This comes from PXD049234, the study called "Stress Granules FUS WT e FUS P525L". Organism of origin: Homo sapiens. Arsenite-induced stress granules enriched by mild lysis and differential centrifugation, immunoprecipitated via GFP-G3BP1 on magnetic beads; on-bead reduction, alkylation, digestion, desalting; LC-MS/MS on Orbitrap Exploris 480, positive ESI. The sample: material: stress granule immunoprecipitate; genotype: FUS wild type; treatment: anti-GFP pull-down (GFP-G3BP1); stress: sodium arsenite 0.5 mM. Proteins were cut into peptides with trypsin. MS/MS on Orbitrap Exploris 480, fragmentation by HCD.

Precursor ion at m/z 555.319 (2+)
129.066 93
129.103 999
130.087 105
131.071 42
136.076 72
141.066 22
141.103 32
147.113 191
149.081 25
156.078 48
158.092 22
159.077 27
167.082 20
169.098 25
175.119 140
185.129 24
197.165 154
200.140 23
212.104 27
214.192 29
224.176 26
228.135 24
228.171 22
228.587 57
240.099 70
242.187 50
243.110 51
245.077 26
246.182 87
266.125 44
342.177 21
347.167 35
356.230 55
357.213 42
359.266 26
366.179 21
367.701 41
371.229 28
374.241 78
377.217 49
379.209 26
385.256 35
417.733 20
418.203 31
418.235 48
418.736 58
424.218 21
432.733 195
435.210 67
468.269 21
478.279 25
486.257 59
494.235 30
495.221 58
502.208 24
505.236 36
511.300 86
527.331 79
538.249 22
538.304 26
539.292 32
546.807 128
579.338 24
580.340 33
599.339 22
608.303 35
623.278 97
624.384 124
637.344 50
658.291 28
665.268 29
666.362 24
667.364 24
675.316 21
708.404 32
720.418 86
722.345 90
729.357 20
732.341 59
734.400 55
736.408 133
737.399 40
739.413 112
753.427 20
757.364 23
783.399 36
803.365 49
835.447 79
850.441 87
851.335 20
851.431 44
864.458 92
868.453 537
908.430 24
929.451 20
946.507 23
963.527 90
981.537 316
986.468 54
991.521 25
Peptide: KIEDLHQVK, firm, 99%
Protein's organism: Homo sapiens | Observed mass: 1108.623 Da | Residues the ladder does not order: none
Labelled peaks:
y(1)-H2O+	129.103
y(1)-NH3+	130.087
y(1)+	147.113
a(2)+	214.192
b(2)-H2O+	224.176
y(2)-H2O+	228.171
b(2)+	242.187
y(2)+	246.182
y(3)-H2O+	356.230
y(3)-NH3+	357.213
int. DLH	366.179
b(3)+	371.229
y(3)+	374.241
int. LHQ	379.209
b(7)-NH3++	424.218
b(7)++	432.733
int. LHQV	478.279
b(4)+	486.257
int. DLHQ	494.235
int. EDLH	495.221
y(4)+	511.300
parent-NH3++	546.807
b(5)+	599.339
y(5)+	624.384
a(6)+	708.404
b(6)+	736.408
y(6)+	739.413
y(7)-H2O+	850.441
y(7)-NH3+	851.431
b(7)+	864.458
y(7)+	868.453
b(8)-NH3+	946.507
b(8)+	963.527
y(8)+	981.537